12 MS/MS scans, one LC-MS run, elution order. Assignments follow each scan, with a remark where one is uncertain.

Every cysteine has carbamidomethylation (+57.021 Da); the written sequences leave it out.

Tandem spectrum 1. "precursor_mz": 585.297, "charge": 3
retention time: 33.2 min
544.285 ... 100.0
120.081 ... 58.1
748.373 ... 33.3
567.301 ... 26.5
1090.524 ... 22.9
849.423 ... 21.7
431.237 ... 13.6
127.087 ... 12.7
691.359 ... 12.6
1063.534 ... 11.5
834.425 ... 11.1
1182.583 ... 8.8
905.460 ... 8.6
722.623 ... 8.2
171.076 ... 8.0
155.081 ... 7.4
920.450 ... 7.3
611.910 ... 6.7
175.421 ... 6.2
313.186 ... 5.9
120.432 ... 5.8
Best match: GPRGAAGPP(ox)GATGFP(ox)GAAGR
Match confidence: low, 40%
Could also be: nothing close
Fragment assignments:
immonium F 120.081
a2 127.087
b2 155.081
internal-P(ox)G 171.076
y5 431.237
y6 544.285
b7 567.301
y7 691.359
y8 748.373
b10 834.425
y9 849.423
b11 905.460
y10 920.450
b13 1063.534
y12 1090.524

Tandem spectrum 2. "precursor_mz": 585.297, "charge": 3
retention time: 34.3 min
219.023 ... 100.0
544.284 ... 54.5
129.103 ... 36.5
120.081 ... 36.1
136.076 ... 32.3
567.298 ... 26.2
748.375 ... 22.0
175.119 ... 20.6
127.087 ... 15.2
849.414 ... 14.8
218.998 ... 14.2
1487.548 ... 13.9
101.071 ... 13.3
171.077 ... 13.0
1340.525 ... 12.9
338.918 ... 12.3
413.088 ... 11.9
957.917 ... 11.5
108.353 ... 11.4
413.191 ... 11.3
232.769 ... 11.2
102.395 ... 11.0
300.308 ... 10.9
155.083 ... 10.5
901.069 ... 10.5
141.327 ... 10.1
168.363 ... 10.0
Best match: GPRGAAGPP(ox)GATGFP(ox)GAAGR
Match confidence: very low, 35%
Could also be: nothing close
Fragment assignments:
immonium F 120.081
a2 127.087
b2 155.083
y1 175.119
y6 544.284
b7 567.298
y8 748.375
y9 849.414

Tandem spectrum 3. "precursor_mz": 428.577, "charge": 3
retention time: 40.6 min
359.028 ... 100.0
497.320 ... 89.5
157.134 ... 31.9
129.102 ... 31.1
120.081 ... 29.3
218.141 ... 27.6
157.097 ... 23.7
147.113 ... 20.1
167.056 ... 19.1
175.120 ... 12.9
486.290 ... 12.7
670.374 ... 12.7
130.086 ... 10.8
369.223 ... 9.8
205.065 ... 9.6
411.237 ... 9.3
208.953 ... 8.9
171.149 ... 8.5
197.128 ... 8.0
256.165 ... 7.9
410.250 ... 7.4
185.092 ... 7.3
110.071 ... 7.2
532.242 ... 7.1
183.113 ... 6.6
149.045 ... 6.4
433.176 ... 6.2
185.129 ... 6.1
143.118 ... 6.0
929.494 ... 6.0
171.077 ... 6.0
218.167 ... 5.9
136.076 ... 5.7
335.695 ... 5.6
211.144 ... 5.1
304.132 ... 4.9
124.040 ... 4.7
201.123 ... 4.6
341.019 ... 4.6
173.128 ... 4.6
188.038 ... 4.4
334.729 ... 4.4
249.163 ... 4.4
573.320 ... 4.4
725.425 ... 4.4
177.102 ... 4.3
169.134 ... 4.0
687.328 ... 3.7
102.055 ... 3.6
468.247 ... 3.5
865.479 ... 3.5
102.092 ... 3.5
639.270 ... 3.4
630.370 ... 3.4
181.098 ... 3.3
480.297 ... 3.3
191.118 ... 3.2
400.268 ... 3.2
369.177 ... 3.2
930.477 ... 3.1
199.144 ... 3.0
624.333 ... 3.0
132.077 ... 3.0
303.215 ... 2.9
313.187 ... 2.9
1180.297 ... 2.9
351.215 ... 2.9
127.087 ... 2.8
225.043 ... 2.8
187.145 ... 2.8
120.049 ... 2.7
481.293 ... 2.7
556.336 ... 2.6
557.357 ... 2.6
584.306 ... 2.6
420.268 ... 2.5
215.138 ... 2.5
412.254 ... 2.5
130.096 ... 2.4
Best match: VGVVGM(ox)LDPPRK
Match confidence: high, 99%
Could also be: nothing close
Elemental formula: C56H98N16O16S | Calculated monoisotopic mass: 1282.7067 Da | Species: Mus musculus | Termini: one end was not made by the enzyme
Fragment assignments:
a2 129.102
y1-NH3 130.086
y1 147.113
b2 157.097
y4++ 249.163
b3 256.165
y2 303.215
internal-VGM(ox) 304.132
internal-GVVG 313.187
internal-PPR 351.215
y3 400.268
b5 412.254
internal-GM(ox)LD 433.176
y4-NH3 480.297
y4 497.320
y11-NH3++ 584.306
y6 725.425
y8 929.494

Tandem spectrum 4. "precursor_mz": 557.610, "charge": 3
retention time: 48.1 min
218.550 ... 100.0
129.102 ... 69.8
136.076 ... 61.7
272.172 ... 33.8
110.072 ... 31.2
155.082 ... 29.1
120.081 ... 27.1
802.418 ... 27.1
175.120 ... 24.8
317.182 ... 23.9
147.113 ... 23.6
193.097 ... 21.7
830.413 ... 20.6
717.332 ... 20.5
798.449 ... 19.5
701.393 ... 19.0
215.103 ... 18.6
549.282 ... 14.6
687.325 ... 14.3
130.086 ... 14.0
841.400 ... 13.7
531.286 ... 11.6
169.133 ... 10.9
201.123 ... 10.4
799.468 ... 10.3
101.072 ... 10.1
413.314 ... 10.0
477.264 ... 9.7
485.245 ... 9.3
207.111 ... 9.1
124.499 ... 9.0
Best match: GERGFP(ox)GLPGPSGEP(ox)GK
Match confidence: very low, 35%
Could also be: nothing close
Fragment assignments:
immonium F 120.081
y1-H2O 129.102
y1-NH3 130.086
y1 147.113
y4-NH3++ 215.103
y3 317.182
y7 687.325
b7 717.332
a8 802.418
b8 830.413
y9 841.400

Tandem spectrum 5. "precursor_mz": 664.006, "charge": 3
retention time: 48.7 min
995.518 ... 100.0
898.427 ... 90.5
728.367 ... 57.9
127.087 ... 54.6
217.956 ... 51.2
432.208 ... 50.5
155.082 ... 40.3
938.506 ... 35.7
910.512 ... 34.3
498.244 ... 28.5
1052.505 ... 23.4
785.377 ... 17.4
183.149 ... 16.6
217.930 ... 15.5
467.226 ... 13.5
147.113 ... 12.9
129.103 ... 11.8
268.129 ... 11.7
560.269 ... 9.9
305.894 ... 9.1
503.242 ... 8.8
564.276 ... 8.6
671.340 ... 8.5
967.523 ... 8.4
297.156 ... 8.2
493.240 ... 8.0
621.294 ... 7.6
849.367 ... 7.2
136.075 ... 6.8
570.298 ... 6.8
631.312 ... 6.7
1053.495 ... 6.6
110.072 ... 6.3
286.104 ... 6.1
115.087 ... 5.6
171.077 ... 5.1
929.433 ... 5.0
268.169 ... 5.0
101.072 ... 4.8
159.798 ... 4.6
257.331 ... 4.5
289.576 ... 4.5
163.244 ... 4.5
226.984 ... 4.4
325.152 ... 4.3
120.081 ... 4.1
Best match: DGARGLTGPIGPP(ox)GPAGAP(ox)GDK
Match confidence: medium, 75%
Could also be: nothing close
Fragment assignments:
internal-GP-CO 127.087
y1-H2O 129.103
y1 147.113
internal-GP 155.082
internal-P(ox)G 171.077
internal-GPP(ox) 268.129
internal-P(ox)GD 286.104
internal-PAGA 297.156
internal-GPP(ox)G 325.152
y4 432.208
internal-P(ox)GPAGA 467.226
internal-PP(ox)GPAG 493.240
y11++ 498.244
y5 503.242
y6 560.269
b6 570.298
y7 631.312
b7 671.340
b8 728.367
y9 785.377
y10 898.427
a10 910.512
b10 938.506
b11 995.518
y12 1052.505

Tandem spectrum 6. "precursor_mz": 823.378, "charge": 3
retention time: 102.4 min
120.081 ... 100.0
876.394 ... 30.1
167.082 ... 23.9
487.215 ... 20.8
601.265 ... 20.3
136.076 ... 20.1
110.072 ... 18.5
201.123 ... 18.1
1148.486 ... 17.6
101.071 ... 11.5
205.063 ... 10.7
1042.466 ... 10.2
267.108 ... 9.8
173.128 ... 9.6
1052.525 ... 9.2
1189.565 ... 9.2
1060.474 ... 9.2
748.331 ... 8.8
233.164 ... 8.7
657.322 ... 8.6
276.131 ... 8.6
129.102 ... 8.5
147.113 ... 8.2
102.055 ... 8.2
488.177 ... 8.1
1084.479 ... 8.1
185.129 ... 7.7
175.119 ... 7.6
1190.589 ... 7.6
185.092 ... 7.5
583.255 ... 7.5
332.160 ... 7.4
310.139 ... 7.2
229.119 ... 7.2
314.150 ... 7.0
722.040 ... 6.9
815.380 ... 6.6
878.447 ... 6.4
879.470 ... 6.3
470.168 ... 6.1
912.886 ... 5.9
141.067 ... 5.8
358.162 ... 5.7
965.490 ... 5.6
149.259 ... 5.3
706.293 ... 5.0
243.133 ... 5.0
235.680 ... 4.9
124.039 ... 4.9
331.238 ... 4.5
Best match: CPETLFQPSFIGM(ox)ESAGIHETT
Match confidence: fairly high, 90%
Could also be: nothing close
Elemental formula: C107H162N26O37S2 | Calculated monoisotopic mass: 2467.1036 Da | Termini: one end was not made by the enzyme
Fragment assignments:
immonium Q 101.071
y1-H2O 102.055
immonium H 110.072
immonium F 120.081
internal-PS-H2O 167.082
internal-PS 185.092
internal-GM(ox) 205.063
internal-HE 267.108
internal-FQ 276.131
internal-PSF-H2O 314.150
internal-PSF 332.160
b4-H2O 470.168
y4 487.215
b4 488.177
b5-H2O 583.255
b5 601.265
y6 657.322
b6 748.331
y8 815.380
b7 876.394
b9-H2O 1042.466
b9 1060.474
y11 1148.486

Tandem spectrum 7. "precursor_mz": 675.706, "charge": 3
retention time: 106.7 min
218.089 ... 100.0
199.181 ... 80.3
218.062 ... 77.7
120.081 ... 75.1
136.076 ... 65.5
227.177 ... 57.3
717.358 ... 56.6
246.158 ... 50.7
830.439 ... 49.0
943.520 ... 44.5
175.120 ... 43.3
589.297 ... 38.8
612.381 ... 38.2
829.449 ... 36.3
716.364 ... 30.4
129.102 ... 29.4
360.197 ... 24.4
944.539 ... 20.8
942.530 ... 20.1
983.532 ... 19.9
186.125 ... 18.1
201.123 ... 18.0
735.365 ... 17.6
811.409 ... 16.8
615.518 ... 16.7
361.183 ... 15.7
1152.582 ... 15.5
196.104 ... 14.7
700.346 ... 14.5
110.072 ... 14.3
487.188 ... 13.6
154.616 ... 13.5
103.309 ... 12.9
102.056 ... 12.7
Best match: ILAATVDNANVLLQIDN(deam)AR
Match confidence: high, 99%
Could also be: nothing close
Elemental formula: C87H149N25O30 | Calculated monoisotopic mass: 2024.0902 Da | Species: Mus musculus
Fragment assignments:
y1 175.120
a2 199.181
b2 227.177
y2 246.158
y3 361.183
y5 589.297
y6 717.358
y7 830.439
y8 943.520
b10 983.532

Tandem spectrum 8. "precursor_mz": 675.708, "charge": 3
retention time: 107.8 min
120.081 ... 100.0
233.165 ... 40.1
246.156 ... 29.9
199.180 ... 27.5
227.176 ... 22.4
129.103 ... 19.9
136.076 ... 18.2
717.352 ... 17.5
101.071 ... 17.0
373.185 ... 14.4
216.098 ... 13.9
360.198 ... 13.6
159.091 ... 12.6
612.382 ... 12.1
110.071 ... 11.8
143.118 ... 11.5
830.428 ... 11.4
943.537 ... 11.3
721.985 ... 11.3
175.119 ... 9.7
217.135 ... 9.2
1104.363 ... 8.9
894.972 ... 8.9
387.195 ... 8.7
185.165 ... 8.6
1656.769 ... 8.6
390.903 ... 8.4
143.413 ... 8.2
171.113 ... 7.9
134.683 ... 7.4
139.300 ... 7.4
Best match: ILAATVDNANVLLQIDN(deam)AR
Match confidence: low, 45%
Could also be: ILAATVDNANVLLQ(deam)IDNAR - low, 40%
Species: Mus musculus
Fragment assignments, assuming the first:
immonium Q 101.071
y1 175.119
a2 199.180
b2 227.176
y2 246.156
y6 717.352

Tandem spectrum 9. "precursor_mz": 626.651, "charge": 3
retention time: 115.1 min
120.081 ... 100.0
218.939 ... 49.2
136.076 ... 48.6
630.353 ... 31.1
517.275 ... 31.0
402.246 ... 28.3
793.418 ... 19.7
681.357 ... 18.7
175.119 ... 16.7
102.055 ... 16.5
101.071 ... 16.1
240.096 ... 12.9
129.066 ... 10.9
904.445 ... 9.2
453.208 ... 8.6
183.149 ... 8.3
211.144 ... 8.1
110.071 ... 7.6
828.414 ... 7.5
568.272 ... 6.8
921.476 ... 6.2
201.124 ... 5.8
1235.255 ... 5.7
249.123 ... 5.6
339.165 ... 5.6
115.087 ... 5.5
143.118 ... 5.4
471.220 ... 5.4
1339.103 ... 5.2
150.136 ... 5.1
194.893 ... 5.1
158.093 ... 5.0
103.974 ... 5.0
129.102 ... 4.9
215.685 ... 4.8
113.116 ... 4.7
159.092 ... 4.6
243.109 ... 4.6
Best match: QNLDPLFEQYIN(deam)NLR
Match confidence: high, 98%
Could also be: nothing close
Elemental formula: C84H128N22O27 | Calculated monoisotopic mass: 1876.9319 Da | Species: Mus musculus
Fragment assignments:
a1 101.071
immonium E 102.055
immonium F 120.081
immonium Y 136.076
y1-NH3 158.093
y1 175.119
internal-PL-CO 183.149
internal-PL 211.144
b2 243.109
b3-NH3 339.165
y3 402.246
b4-H2O 453.208
b4 471.220
y4 517.275
b5 568.272
y5 630.353
b6 681.357
y6 793.418
y7-NH3 904.445
y7 921.476

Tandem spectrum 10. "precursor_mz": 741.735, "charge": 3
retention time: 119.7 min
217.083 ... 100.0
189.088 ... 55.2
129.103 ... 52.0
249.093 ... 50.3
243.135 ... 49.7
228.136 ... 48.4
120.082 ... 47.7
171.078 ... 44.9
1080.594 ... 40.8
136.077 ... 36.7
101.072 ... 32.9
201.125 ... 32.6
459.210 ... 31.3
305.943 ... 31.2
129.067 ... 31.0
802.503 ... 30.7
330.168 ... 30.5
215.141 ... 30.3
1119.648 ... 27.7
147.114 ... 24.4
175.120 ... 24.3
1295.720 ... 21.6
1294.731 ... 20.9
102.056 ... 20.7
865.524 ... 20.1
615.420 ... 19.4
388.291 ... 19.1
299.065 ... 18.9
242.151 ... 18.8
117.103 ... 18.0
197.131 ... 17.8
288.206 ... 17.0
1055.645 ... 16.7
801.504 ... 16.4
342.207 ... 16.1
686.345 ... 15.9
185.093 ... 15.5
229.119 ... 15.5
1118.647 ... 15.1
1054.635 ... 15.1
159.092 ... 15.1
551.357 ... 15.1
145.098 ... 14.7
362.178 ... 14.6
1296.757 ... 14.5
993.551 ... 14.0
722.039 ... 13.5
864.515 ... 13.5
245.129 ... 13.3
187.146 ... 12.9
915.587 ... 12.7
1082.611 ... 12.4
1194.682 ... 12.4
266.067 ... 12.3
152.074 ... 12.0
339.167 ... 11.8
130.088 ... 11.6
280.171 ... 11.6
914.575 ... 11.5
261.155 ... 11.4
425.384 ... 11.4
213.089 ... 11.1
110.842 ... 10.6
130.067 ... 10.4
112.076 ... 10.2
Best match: TDLEVQLETLSEELAYLKK at M+1
Match confidence: high, 99%
Could also be: nothing close
Elemental formula: C99H164N22O35 | Calculated monoisotopic mass: 2221.1729 Da | Species: Mus musculus
Fragment assignments:
immonium Q 101.072
immonium E 102.056
y1-H2O 129.103
y1-NH3 130.088
immonium Y 136.077
y1 147.114
a2 189.088
b2 217.083
b3 330.168
y3 388.291
b4 459.210
y4 551.357
b6 686.345
y7 864.515
y7 13C 865.524
y8 993.551
y9 1080.594
y11 1294.731

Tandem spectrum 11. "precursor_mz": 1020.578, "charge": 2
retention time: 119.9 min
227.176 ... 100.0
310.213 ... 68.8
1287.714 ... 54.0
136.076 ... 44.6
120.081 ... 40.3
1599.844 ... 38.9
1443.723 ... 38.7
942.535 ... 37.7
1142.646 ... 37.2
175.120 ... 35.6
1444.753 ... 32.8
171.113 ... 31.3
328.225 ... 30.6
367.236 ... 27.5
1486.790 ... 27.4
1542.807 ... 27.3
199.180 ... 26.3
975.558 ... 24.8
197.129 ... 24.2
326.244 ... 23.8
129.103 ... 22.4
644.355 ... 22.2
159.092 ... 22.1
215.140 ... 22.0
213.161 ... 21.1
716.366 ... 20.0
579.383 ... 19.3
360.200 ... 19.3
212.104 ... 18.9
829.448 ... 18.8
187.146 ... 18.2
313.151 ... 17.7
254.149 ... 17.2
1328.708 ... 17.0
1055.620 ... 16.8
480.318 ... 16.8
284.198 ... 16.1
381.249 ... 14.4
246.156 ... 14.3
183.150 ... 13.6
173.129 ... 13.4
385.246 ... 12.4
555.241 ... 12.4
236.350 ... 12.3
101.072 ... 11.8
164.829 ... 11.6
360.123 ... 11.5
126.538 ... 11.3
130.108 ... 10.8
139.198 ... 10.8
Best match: ILVATVDN(deam)ASILLQIDNAR
Match confidence: fairly high, 85%
Could also be: nothing close
Elemental formula: C89H154N24O30 | Calculated monoisotopic mass: 2039.1263 Da | Species: Mus musculus
Fragment assignments:
immonium Q 101.072
y1 175.120
a2 199.180
b2 227.176
y2 246.156
internal-LVA 284.198
b3 326.244
y3 360.200
internal-LVAT 385.246
b5-H2O 480.318
b6-H2O 579.383
y6 716.366
y7 829.448
y8 942.535
y9 1055.620
y10 1142.646
y12 1328.708
y13 1443.723
y14 1542.807

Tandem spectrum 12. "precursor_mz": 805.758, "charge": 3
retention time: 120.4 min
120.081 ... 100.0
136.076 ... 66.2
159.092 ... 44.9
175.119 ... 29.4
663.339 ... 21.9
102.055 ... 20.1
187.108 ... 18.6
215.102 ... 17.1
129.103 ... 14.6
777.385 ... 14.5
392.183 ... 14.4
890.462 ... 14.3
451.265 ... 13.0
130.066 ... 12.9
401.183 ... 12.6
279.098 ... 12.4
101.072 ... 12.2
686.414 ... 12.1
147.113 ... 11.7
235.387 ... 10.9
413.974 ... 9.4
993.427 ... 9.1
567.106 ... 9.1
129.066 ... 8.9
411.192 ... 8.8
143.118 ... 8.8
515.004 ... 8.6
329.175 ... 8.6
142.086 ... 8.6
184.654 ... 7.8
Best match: DVWILNRYLSYTLNPDYIR at M+1
Match confidence: fairly high, 90%
Could also be: nothing close
Elemental formula: C113H168N28O31 | Calculated monoisotopic mass: 2413.2430 Da | Species: Mus musculus
Fragment assignments:
immonium Y 136.076
immonium W 159.092
y1 175.119
a2 187.108
b2 215.102
internal-DY 279.098
internal-DYI 392.183
b3 401.183
y3 451.265
y5 663.339
y6 777.385
y7 890.462

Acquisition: Sample: Mus musculus. The study compares four protocols for enriching extracellular matrix proteins from mouse back skin (compartmental enrichment, chemical decellularization, enzymatic decellularization with phospholipase A2, and detergent solubility profiling) against total skin lysates. Each protocol yields several sequential extraction-buffer fractions plus an insoluble pellet, all analysed by proteomics. Three mice were processed in parallel with all protocols. The protease here was trypsin. Instrument used: Q Exactive HF.